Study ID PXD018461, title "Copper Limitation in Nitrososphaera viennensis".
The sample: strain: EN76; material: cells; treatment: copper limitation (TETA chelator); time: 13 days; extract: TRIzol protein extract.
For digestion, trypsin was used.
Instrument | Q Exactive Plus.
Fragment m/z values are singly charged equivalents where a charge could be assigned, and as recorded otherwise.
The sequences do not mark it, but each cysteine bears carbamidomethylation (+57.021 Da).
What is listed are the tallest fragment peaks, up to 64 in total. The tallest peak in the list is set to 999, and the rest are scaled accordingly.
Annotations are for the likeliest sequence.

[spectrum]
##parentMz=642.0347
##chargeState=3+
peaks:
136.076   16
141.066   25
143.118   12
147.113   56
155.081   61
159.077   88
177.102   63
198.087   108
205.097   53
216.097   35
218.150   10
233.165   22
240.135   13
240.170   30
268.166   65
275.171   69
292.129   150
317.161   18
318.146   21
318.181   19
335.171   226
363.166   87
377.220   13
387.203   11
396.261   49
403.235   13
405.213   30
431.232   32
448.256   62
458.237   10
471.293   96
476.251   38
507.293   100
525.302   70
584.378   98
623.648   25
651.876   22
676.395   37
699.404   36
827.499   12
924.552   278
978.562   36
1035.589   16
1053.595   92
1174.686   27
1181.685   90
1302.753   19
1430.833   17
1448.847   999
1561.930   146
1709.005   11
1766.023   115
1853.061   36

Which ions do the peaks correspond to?
b(2)-H2O = 141.066; y(1) = 147.113; int. PG = 155.081; b(2) = 159.077; int. GF-CO = 177.102; b(3)-H2O = 198.087; int. GF = 205.097; b(3) = 216.097; y(2) = 218.150; int. LPG = 268.166; y(3) = 275.171; int. SGF = 292.129; int. GFL = 318.181; a(4) = 335.171; b(4) = 363.166; int. PGIK = 396.261; int. SGFL = 405.213; a(5) = 448.256; b(5)-H2O = 458.237; y(5) = 471.293; b(5) = 476.251; int. PGIKE = 525.302; y(6) = 584.378; y(13)++ = 676.395; y(7) = 699.404; y(8) = 827.499; y(9) = 924.552; y(10)-H2O = 1035.589; y(10) = 1053.595; y(11) = 1181.685; y(14)-H2O = 1430.833; y(14) = 1448.847; y(15) = 1561.930; y(16) = 1709.005; y(17) = 1766.023; y(18) = 1853.061

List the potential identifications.
ASGFLPGIKEPKDLPVGAK
Reliability: 99%

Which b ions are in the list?
b2, b3, b4 and b5.

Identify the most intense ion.
m/z 1448.847 is due to y(14), that is, the last 14 residues (PGIKEPKDLPVGAK), charge 1+.

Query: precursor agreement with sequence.
The calculated value is m/z 642.0349, and the resulting error is -0.4 ppm.